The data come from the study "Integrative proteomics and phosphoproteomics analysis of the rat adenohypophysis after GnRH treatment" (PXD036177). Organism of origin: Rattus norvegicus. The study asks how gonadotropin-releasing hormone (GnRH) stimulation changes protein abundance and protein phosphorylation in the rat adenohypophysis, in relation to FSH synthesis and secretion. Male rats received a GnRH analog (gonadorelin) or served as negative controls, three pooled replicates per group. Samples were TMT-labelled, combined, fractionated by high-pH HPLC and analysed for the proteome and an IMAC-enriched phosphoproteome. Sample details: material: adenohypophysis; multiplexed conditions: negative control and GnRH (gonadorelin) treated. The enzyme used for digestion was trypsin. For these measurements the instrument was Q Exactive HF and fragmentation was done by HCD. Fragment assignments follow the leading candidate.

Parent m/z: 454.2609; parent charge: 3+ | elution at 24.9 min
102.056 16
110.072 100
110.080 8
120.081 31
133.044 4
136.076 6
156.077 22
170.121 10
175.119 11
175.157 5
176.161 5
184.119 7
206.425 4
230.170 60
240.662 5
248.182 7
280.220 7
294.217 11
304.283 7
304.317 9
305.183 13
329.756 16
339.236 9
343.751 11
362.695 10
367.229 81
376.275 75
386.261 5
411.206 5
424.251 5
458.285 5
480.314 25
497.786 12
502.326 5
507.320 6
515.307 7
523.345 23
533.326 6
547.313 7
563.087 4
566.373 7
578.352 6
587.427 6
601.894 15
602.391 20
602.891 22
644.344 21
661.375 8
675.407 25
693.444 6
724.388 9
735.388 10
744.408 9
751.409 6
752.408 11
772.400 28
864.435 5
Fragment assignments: 376.275 -> y1 +K[+229.1629] | 523.345 -> y2 +F | 752.408 -> y4 +DN | 367.229 -> b1 +[+229.1629]-H | 184.119 -> b1^2 | 480.314 -> b2 +L | 240.662 -> b2^2 | 305.183 -> b3^2 +E | 724.388 -> b4 +D | 362.695 -> b4^2 | 735.388 -> y4-NH3 | 864.435 -> y5-NH3 | 411.206 -> b5-NH3^2 | 339.236 -> a1 | 102.056 -> E immonium | 110.072 -> H immonium | 120.081 -> F immonium | 230.170 -> whole tag
Sequence: [+229.1629]-HLEDNFK[+229.1629] (99%)
Modified residues: a TMT 6/10/11-plex tag on the N-terminus and a TMT 6/10/11-plex tag on K7; Molecular formula: C56[13C]8H99N13[15N]2O17; Mass error: +4.1 ppm; Share of listed intensity explained: 56%; Bonds covered: 6 of 6; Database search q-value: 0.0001; Source protein: Phosphodiesterase (Pde8a, Q76KC6); Order taken from the database: none